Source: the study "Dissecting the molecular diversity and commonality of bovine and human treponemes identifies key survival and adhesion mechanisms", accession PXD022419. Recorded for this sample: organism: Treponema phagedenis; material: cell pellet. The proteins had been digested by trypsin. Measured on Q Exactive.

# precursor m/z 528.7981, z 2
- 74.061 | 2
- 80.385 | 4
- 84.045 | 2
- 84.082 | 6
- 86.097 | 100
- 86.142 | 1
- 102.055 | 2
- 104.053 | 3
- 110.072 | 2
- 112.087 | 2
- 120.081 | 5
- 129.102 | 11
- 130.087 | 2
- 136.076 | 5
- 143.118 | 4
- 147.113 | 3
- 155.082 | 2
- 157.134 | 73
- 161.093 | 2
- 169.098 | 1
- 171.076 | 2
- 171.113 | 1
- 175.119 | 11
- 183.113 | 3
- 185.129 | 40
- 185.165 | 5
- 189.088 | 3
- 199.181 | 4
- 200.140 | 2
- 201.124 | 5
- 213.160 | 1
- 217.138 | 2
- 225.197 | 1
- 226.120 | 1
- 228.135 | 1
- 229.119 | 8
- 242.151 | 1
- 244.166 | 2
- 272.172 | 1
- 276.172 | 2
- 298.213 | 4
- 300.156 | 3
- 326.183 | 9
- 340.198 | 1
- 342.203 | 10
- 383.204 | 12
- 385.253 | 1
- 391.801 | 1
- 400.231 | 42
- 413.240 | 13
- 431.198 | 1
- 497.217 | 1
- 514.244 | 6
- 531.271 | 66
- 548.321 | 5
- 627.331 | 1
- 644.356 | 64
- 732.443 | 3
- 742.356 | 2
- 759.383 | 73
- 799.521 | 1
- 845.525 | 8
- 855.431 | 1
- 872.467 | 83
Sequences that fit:
1. AILDIMGPAR (99%)
Modifications: none
Calculated mass: 1055.5798 Da
Mass error: +1.8 ppm
Bonds covered: 6 of 9
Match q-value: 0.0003
Precursor neutral mass: 1055.582 Da
Peak annotations: 175.119 -> y(1) | 400.231 -> y(4) | 531.271 -> y(5) | 644.356 -> y(6) | 759.383 -> y(7) | 872.467 -> y(8) | 185.129 -> b(2) | 298.213 -> b(3) | 413.240 -> b(4) | 326.183 -> y(3)-NH3 | 383.204 -> y(4)-NH3 | 514.244 -> y(5)-NH3 | 627.331 -> y(6)-NH3 | 742.356 -> y(7)-NH3 | 157.134 -> a(2) | 155.082 -> internal GP | 169.098 -> internal PA | 201.124 -> internal LD-CO | 226.120 -> internal GPA | 229.119 -> internal LD | 342.203 -> internal ILD | 86.097 -> Imm-L/I | 104.053 -> Imm-M | 112.087 -> Imm-R-NH3